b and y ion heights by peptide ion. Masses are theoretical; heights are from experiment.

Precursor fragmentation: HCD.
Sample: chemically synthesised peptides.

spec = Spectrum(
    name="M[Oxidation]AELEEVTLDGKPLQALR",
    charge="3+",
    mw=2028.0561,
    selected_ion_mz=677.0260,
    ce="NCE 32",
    productMz=[175.119, 219.080, 288.203, 348.122, 349.221, 359.240, 413.269, 441.780, 461.206, 487.299, 499.293, 555.835, 590.249, 600.383, 606.359, 655.893, 697.436, 719.292, 720.414, 784.936, 818.360, 825.531, 841.478, 882.552, 905.999, 919.408, 941.518, 997.579, 1110.663, 1211.711, 1310.779, 1439.822],
    I=[8, 49, 2, 37, 9, 5, 2, 7, 6, 6, 6, 7, 3, 3, 24, 19, 100, 4, 22, 30, 2, 5, 31, 28, 19, 1, 9, 26, 12, 18, 3, 2],
    label=["y1", "b2", "y2", "b3", "y6^2", "y3", "y7^2", "y8^2", "b4", "y4", "y9^2", "y10^2", "b5", "y5", "y11^2", "y12^2", "y6", "b6", "y13^2", "y14^2", "b7", "y7", "y15^2", "y8", "y16^2", "b8", "y17^2", "y9", "y10", "y11", "y12", "y13"]
)

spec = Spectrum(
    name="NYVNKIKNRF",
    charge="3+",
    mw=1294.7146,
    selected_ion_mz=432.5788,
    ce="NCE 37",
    productMz=[166.086, 278.114, 282.666, 322.187, 339.208, 377.182, 403.256, 436.230, 460.277, 509.811, 564.325, 591.343, 677.409, 805.504, 919.547],
    I=[4, 5, 3, 9, 5, 4, 18, 42, 33, 30, 100, 10, 68, 18, 15],
    label=["y1", "b2", "y4^2", "y2", "y5^2", "b3", "y6^2", "y3", "y7^2", "y8^2", "y4", "y9^2", "y5", "y6", "y7"]
)

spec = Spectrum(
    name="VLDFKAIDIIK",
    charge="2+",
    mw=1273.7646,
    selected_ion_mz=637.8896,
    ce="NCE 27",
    productMz=[147.113, 213.160, 260.197, 328.187, 373.281, 400.766, 451.753, 474.300, 475.255, 488.308, 531.813, 588.355, 601.392, 603.350, 672.429, 674.387, 787.471, 800.524, 902.498, 947.592, 1015.582, 1062.619, 1128.666, 1175.703],
    I=[50, 58, 24, 53, 37, 3, 2, 42, 12, 14, 100, 74, 11, 7, 68, 12, 13, 48, 45, 40, 50, 99, 23, 4],
    label=["y1", "b2", "y2", "b3", "y3", "y7^2", "b8^2", "y8^2", "b4", "y4", "y9^2", "y10^2", "y5", "b5", "y6", "b6", "b7", "y7", "b8", "y8", "b9", "y9", "b10", "y10"]
)

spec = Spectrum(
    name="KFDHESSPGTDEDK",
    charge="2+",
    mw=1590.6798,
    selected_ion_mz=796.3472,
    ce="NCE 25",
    productMz=[147.113, 262.140, 391.198, 506.209, 528.257, 657.299, 658.766, 723.294, 732.300, 744.331, 761.331, 831.363, 848.363, 935.395, 1064.438, 1086.485, 1201.512, 1316.524, 1330.555],
    I=[11, 25, 53, 8, 13, 33, 27, 65, 100, 10, 61, 38, 10, 42, 23, 7, 86, 23, 23],
    label=["y1", "y2", "b3", "y4", "b4", "b5", "y12^2", "b13^2", "y13^2", "b6", "y7", "b7", "y8", "y9", "y10", "b10", "b11", "y12", "b12"]
)

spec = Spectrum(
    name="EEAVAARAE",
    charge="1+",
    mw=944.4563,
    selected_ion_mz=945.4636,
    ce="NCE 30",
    productMz=[330.130, 375.199, 429.198, 500.235, 571.272, 616.341, 687.378, 727.373, 798.410, 816.421],
    I=[45, 10, 25, 15, 12, 13, 100, 57, 26, 90],
    label=["b3", "y3", "b4", "b5", "b6", "y6", "y7", "b7", "b8", "y8"]
)

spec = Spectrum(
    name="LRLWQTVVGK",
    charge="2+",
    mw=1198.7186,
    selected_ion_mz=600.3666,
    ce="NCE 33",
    productMz=[147.113, 204.134, 270.192, 303.203, 349.211, 383.277, 399.735, 402.271, 449.269, 503.319, 569.356, 631.377, 697.414, 798.462, 817.457, 897.531, 930.541, 996.599, 1053.620],
    I=[25, 100, 5, 53, 8, 2, 20, 7, 3, 7, 8, 3, 22, 54, 3, 86, 5, 63, 25],
    label=["y1", "y2", "b2", "y3", "b5^2", "b3", "b6^2", "y4", "b7^2", "y5", "b4", "y6", "b5", "b6", "y7", "b7", "y8", "b8", "b9"]
)